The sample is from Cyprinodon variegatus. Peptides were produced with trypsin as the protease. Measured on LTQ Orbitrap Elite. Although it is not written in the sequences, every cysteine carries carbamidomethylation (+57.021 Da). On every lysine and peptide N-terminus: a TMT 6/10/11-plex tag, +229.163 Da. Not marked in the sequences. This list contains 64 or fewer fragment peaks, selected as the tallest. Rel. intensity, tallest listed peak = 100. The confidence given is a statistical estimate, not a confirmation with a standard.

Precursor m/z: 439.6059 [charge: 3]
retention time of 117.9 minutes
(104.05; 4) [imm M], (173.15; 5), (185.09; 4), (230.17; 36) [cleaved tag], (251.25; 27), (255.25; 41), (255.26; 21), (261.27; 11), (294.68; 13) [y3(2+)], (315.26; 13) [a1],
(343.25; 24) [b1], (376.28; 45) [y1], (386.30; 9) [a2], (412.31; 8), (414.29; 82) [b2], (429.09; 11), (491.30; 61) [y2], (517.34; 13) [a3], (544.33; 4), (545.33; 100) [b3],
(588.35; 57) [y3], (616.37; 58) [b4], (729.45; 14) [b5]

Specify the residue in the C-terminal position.
That is lysine (K).

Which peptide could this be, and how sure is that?
LAMAIPDK (confidence 99%)